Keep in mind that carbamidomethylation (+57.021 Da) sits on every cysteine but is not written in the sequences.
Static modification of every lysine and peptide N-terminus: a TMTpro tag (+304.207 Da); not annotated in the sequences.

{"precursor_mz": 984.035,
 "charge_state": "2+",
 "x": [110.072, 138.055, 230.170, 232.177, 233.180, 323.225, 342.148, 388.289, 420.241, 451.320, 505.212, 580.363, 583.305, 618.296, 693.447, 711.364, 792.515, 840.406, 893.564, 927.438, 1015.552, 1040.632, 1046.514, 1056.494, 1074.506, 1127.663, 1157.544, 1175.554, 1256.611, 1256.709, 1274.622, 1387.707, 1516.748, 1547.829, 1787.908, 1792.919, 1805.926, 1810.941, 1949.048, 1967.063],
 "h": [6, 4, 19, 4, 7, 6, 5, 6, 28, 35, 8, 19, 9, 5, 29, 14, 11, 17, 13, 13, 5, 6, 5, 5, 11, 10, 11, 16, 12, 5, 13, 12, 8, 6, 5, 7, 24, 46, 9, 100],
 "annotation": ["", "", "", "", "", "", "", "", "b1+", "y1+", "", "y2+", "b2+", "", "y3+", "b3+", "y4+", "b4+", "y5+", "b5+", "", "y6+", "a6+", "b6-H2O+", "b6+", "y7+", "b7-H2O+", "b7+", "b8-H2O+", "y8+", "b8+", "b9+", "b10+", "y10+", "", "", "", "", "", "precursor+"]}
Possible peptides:
  DYQESFTVLEK, confident
Formula: C77[13C]14H141N15[15N]4O28
Calculated mass: 1966.0545 Da
Share of listed intensity explained: 71%
Bonds covered: 10 of 10
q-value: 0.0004
Taxon: Python bivittatus

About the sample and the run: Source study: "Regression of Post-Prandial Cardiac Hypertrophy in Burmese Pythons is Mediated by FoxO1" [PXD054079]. The material is from Python bivittatus. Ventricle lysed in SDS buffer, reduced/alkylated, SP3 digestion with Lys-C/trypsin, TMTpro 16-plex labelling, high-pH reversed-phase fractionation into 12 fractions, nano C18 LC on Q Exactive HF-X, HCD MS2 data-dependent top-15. Sample details: material: heart ventricle tissue; mixed: pooled feeding timepoints (TMT multiplex). The proteins had been digested by trypsin. Data acquired on Q Exactive HF-X. Peaks come from MaxQuant's processed lists, in which most multiply charged fragments are given as 1+.